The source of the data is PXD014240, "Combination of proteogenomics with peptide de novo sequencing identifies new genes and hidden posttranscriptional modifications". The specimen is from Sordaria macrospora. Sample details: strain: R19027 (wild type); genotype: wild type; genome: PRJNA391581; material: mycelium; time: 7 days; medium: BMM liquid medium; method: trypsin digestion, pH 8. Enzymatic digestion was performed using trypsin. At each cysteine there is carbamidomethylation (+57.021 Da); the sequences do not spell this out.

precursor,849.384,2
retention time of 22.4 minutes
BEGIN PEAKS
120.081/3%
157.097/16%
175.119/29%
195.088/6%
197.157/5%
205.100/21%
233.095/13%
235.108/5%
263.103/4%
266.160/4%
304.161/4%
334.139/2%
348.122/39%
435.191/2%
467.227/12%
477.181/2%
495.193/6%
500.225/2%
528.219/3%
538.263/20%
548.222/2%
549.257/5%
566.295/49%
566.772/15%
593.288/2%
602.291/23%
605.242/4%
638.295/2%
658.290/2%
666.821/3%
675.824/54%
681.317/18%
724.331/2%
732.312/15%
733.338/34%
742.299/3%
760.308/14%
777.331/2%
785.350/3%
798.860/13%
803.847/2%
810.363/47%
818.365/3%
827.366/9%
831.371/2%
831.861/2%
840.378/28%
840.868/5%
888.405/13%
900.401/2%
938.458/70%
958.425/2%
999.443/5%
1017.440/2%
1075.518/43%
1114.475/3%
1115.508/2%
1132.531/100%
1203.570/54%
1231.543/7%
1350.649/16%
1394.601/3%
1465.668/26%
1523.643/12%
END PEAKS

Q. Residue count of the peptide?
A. 14 residues long.

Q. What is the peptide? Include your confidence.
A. TMDFAGHKEDVYER
Probability correct: 99%
Alternative assignments: none in contention

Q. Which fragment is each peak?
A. y1 = 175.119, y2 = 304.161, y3 = 467.227, y4 = 566.295, y5 = 681.317, y6 = 810.363, y7 = 938.458, y8 = 1075.518, y8²⁺ = 538.263, y9 = 1132.531, y9²⁺ = 566.772, y10 = 1203.570, y10²⁺ = 602.291, y11 = 1350.649, y11²⁺ = 675.824, y12 = 1465.668, y12²⁺ = 733.338, y13²⁺ = 798.860, b2 = 233.095, b3 = 348.122, b4 = 495.193, b7 = 760.308, b8 = 888.405, b9 = 1017.440, b11 = 1231.543, b12 = 1394.601, b13 = 1523.643, y9-NH3 = 1115.508, y10-H2O²⁺ = 593.288, y11-H2O²⁺ = 666.821, y12-H2O²⁺ = 724.331, b4-H2O = 477.181, b5-H2O = 548.222, b6-H2O = 605.242, b7-H2O = 742.299, b9-H2O = 999.443, b9-H2O²⁺ = 500.225, b10-H2O = 1114.475, a2 = 205.100, a7 = 732.312, precursor-H2O²⁺ = 840.378, precursor-NH3²⁺ = 840.868, internal GH = 195.088, internal DF-CO = 235.108, internal DF = 263.103, internal HK = 266.160, internal DFA = 334.139, immonium F = 120.081

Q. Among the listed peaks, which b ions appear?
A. b2, b3, b4, b7, b8, b9, b11, b12 and b13.

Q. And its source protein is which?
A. Ketol-acid reductoisomerase, mitochondrial (SMACR_03111, A0A8S8ZUD5), residues 55 to 68.

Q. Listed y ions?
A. y1, y2, y3, y4, y5, y6, y7, y8, y9, y10, y11, y12 and y13.